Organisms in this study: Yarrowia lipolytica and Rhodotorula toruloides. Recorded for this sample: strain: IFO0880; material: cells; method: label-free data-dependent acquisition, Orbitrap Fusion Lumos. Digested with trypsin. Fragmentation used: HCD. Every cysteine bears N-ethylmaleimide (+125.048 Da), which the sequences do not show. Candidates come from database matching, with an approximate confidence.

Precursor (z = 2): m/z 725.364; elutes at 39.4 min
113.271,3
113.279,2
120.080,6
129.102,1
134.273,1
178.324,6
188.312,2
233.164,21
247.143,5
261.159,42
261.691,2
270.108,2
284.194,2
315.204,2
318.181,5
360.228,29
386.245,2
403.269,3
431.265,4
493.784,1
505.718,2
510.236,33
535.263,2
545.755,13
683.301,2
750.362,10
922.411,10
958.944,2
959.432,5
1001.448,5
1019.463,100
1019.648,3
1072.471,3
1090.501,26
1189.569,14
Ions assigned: 1019.463: y11, 261.159: b2, 510.236: y11(2+), 360.228: b3, 1090.501: y12, 233.164: a2, 1189.569: y13, 545.755: y12(2+), 750.362: y8, 922.411: y10, 120.080: F immonium, 318.181: FVA internal, 1001.448: y11-18, 247.143: FV internal, 431.265: b4, 403.269: a4, 270.108: PGN[Deamidated] internal, 129.102: y1-18
Best hit: IFVAPGN[Deamidated]GGTTTGEK [fairly confident]
Formula: C63H100N16O23; Theoretical neutral mass: 1448.7147 Da; Intensity explained: 89%; Source protein: Aminoimidazole ribonucleotide synthetase (FGENESH: predicted gene_5.449, A0A0K3CDP7); Taxon: Rhodotorula toruloides; Observed mass: 1448.713 Da; Order not shown by the fragments: I1-F2, G6-N7, G8-K15